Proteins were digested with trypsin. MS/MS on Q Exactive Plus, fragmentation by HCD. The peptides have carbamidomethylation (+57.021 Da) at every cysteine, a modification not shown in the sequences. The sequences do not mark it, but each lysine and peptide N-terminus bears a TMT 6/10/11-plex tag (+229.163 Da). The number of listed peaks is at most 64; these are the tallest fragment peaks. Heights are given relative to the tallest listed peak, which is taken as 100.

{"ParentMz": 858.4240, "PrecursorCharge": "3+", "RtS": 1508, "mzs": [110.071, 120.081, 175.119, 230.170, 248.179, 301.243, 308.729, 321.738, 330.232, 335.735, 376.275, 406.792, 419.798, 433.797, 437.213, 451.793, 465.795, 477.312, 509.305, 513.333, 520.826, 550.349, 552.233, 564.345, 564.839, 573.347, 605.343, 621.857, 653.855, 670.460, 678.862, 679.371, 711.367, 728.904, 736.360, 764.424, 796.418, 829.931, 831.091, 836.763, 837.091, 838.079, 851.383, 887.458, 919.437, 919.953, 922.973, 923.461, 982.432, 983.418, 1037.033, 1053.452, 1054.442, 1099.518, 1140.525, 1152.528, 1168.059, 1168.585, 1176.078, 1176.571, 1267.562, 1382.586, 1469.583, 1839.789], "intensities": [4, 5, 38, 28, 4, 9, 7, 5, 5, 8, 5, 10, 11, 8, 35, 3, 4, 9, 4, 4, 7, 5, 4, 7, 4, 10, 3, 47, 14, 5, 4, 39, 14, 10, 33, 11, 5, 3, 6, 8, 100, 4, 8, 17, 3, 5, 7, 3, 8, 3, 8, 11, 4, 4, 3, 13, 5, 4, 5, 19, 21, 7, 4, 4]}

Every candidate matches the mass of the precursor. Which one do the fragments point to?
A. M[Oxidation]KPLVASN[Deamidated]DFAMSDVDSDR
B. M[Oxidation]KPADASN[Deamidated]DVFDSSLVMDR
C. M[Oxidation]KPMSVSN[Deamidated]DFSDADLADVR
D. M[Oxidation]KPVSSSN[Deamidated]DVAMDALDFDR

M[Oxidation]KPVSSSN[Deamidated]DVAMDALDFDR, option D. Matched ions (b and y): 2 for A, 3 for B, 2 for C and 16 for D.

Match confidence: secure, 98%
Labelled peaks: 837.091 parent-CH4SO+++, 175.119 y1+, 437.213 y3+, 736.360 y6+, 230.170 whole tag, 1267.562 y11+, 653.855 b8++, 711.367 b9++, 1152.528 y10+, 1053.452 y9+, 982.432 y8+, 851.383 y7+, 1382.586 y12+, 120.081 F immonium, 796.418 b11++, 670.460 b2-CH4SO+, 465.795 b4++, 1839.789 y17+, 552.233 y4+, 509.305 b5++